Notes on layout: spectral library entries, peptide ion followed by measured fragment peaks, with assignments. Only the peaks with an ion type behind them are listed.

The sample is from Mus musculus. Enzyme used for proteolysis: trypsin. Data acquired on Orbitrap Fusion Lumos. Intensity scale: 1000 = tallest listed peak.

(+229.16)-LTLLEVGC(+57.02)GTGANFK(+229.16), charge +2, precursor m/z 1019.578
187.144 = 46 int TL-CO
215.139 = 45 int TL
230.171 = 1000 whole tag
315.260 = 162 a1
343.255 = 258 b1
376.277 = 204 y1
416.308 = 54 a2
426.293 = 40 b2-H2O
444.303 = 413 b2
523.345 = 107 y2
529.393 = 81 a3
539.378 = 47 b3-H2O
557.387 = 245 b3
637.389 = 107 y3
670.472 = 209 b4
765.448 = 54 y5
771.522 = 57 a5
799.516 = 271 b5
898.583 = 67 b6
923.517 = 57 y7
1140.571 = 71 y9
Estimated confidence: 99%

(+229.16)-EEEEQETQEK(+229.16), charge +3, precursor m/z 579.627
212.103 = 68 int TQ-H2O
230.114 = 112 int TQ
230.171 = 369 whole tag
240.098 = 141 int EQ-H2O
258.109 = 104 int EQ
308.187 = 95 y3-H2O(2+)
331.218 = 51 a1
359.214 = 219 b1
376.276 = 794 y1
460.261 = 115 a2
487.308 = 177 y2-H2O
488.256 = 504 b2
505.319 = 899 y2
589.304 = 251 a3
599.288 = 49 b3-H2O
615.367 = 74 y3-H2O
616.351 = 394 y3-NH3
617.299 = 1000 b3
633.378 = 408 y3
718.347 = 355 a4
728.331 = 63 b4-H2O
734.425 = 257 y4
746.341 = 858 b4
845.458 = 50 y5-H2O
846.405 = 173 a5
863.468 = 86 y5
874.400 = 527 b5
975.447 = 95 a6
1003.442 = 190 b6
1086.479 = 49 b7-H2O
Estimated confidence: 99%

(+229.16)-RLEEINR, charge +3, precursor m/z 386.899
158.093 = 244 y1-NH3
175.119 = 803 y1
193.640 = 280 b1(2+)
230.171 = 1000 whole tag
272.136 = 373 y2-NH3
289.163 = 265 y2
314.703 = 319 b3(2+)
379.225 = 334 b4(2+)
402.247 = 269 y3
482.330 = 284 b2-NH3
513.279 = 108 y4-H2O
531.290 = 237 y4
611.372 = 262 b3-NH3
660.333 = 157 y5
740.415 = 133 b4-NH3
773.417 = 161 y6
Estimated confidence: 90%
Other candidates: (+229.16)-RIEELNR, 5%